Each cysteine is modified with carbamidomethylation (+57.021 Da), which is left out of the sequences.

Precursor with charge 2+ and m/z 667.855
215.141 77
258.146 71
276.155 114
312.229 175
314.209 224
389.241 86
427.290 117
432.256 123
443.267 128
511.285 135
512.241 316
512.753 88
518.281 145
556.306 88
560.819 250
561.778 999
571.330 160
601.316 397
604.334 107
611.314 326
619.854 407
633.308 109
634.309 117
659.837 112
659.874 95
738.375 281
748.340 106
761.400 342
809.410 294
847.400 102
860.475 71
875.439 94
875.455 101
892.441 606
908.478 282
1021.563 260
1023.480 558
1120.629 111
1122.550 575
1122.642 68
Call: LVVMMKDELEK 0.80; IVVMMKDELEK 0.15
These differ only by I and L, which have the same mass.
Neutral mass: 1333.695 Da
Fragment ions under the best match: y2 276.155 | y3 389.241 | y4 518.281 | y5 633.308 | y6 761.400 | y7 892.441 | y8 1023.480 | y8++ 512.241 | y9 1122.550 | y9++ 561.778 | y10++ 611.314 | b3 312.229 | b4 443.267 | y2-H2O 258.146

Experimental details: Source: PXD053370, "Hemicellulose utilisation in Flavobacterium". The sample derives from Flavobacterium sp. F52. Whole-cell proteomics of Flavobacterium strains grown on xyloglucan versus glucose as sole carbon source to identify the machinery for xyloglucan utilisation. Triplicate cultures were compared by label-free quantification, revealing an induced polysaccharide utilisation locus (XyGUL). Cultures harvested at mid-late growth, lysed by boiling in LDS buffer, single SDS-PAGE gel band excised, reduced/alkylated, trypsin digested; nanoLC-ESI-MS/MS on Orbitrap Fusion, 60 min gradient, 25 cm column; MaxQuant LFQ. The proteins had been digested by trypsin. MS/MS acquired on Orbitrap Fusion.